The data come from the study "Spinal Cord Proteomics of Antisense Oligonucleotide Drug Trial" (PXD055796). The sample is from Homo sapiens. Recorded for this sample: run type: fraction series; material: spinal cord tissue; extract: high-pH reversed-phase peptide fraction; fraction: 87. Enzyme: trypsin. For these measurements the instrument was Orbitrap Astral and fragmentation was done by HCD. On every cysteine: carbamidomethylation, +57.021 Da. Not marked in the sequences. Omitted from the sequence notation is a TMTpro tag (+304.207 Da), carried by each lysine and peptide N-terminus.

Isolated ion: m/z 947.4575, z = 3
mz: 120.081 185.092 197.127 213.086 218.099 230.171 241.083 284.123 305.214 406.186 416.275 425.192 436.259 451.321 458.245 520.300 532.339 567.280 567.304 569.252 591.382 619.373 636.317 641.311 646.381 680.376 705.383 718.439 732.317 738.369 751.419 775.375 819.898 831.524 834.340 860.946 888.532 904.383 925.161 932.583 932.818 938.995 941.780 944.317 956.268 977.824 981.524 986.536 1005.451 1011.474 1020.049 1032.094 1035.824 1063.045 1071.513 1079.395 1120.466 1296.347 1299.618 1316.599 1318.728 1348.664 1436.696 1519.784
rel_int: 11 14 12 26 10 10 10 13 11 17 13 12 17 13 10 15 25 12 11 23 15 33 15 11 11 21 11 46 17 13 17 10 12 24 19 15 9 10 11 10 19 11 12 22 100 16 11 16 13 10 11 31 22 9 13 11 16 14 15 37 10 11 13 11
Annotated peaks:
406.186 y3
569.252 y4
732.317 y5
904.383 y7
1005.451 y8
1120.466 y9
1316.599 y11
520.300 b2
619.373 b3
718.439 b4
831.524 b5
932.583 b6
591.382 a3
941.780 p-NH3 3+
305.214 intact tag
Shortlist: {"SQVVLTMTNMDPVDTATYYCAR": 0.99}
Modified residues: only the fixed ones
Chemical formula: C115[13C]7H195N29[15N]2O40S3
Precursor error: -0.3 ppm
Backbone bonds with an ion: 12 of 21
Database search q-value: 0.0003
Organism: Homo sapiens
Order taken from the database: S1-Q2, M7-D11, P12-V13, A16-T17, C20-R22